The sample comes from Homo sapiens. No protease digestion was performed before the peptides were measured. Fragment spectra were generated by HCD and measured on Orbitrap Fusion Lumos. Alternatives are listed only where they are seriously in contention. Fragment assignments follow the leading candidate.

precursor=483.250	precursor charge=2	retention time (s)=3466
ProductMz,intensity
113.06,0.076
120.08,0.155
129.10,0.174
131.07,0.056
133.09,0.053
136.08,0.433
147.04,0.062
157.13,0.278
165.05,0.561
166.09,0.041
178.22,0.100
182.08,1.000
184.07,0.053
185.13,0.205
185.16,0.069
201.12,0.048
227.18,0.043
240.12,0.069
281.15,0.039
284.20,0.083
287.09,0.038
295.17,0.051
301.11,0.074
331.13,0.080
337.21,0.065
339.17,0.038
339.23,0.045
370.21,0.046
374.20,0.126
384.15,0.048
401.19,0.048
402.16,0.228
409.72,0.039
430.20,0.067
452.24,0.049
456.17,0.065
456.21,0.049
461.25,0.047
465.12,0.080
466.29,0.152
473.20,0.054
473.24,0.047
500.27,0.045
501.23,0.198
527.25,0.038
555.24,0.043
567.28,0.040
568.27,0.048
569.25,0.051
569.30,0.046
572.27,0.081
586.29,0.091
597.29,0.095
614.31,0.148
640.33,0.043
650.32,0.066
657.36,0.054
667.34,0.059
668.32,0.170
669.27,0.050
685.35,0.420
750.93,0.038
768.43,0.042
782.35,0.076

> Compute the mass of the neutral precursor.
964.485 Da; that is (m/z − 1.00728) times 2.

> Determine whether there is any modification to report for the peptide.
No, there is none to report.

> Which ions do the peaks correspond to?
182.08 [y1] | 136.08 [imm. Y] | 685.35 [b7] | 157.13 [a2] | 402.16 [int(TDNA)] | 185.13 [b2] | 668.32 [b7-NH3] | 614.31 [b6] | 597.29 [b6-NH3] | 284.20 [b3] | 331.13 [int(TDN)] | 301.11 [int(DNA)] | 430.20 [int(VTDN)] | 667.34 [b7-H2O] | 657.36 [a7] | 201.12 [int(VT)] | 500.27 [b5] | 281.15 [y2]

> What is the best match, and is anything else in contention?
ALVTDNAVY, high, 99%

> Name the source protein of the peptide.
Clathrin heavy chain 1 (CLTC, Q00610), residues 120 to 128.

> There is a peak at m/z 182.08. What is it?
Ion: y1. m/z: 182.08. Corresponds to the last residue (Y), charge 1+.

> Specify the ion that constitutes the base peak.
The identity of the m/z 182.08 peak is y1: the last residue (Y), charge 1+.

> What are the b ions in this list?
b2, b3, b5, b6 and b7.